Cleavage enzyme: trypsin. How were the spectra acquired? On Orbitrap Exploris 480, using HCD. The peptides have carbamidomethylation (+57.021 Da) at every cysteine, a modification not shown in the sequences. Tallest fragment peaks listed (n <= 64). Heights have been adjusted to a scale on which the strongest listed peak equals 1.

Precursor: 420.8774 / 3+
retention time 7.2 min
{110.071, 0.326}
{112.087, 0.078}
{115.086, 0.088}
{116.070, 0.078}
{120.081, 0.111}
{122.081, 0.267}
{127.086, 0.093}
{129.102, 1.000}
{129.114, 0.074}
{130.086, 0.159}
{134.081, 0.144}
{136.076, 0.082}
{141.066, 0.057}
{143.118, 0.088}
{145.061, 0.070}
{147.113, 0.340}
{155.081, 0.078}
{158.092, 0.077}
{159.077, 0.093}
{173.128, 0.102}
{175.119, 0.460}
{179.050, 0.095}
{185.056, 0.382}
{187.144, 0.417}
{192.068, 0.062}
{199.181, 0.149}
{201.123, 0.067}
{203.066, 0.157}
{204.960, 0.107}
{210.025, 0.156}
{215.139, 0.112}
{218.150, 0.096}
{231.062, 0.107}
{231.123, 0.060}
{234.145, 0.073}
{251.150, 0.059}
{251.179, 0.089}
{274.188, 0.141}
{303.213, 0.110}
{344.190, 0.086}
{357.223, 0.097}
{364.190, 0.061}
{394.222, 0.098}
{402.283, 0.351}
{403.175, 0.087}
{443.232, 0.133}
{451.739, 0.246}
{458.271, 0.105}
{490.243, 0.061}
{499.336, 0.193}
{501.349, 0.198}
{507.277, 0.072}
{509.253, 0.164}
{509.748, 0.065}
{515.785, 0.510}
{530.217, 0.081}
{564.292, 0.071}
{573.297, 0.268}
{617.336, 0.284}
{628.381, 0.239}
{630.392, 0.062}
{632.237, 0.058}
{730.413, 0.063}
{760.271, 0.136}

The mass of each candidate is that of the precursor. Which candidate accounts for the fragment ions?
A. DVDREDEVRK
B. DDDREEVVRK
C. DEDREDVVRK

DDDREEVVRK, labeled B. Ion matches (b and y): 4 for A, 11 for B and 7 for C.

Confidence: near certain
Annotation:
imm(R-NH3)	112.087
y1-H2O	129.102
imm(R)	129.114
y1-NH3	130.086
y1	147.113
a2	203.066
b2	231.062
y4 2+	251.179
y2	303.213
y8 3+	344.190
y3	402.283
y7 2+	458.271
y4	501.349
y8 2+	515.785
int DREE	530.217
y9-H2O 2+	564.292
y9 2+	573.297
y5	630.392
b6	760.271